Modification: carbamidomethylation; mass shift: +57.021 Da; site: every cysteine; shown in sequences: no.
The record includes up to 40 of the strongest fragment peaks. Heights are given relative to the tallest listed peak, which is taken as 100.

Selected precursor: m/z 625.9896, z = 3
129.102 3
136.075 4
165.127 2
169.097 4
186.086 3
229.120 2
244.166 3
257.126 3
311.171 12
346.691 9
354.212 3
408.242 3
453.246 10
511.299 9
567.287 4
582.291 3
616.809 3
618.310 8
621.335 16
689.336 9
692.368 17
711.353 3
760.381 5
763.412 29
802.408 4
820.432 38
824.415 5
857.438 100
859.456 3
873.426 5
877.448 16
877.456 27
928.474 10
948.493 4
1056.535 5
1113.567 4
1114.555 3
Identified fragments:
y6: 618.310
y8: 760.381
y9: 857.438
y10: 928.474
y12: 1056.535
y13: 1113.567
b4: 311.171
b6: 453.246
b8: 621.335
b9: 692.368
b10: 763.412
b11: 820.432
b12: 877.456
b13: 948.493
y1-H2O: 129.102
int AP: 169.097
int GGA: 186.086
int GGAA: 257.126
Proposed peptide: PVGGAAPAAAGGAAPAAAAAEEK, probability 0.99
Calculated monoisotopic mass: 1874.9486 Da
Mass error: -0.9 ppm
Cleavages seen: 11 of 22
Source protein: Large ribosomal subunit protein P2 (LOC113502816, A0A7E5WJL7)
Species: Trichoplusia ni
Measured neutral mass: 1874.947 Da
Specificity: one end was not made by the enzyme
Order not shown by the fragments: P1-G4, P7-A8, A18-K23

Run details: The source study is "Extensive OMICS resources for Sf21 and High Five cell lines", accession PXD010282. The study's record names Spodoptera frugiperda and Trichoplusia ni. Conditions of this sample: strain: High Five; material: cells; extract: tryptic peptides, high pH reversed-phase prefractionated; method: MaxQuant Andromeda peak list, HCD FTMS. The digestion used trypsin. Note that fragments of known charge are reported as if singly charged.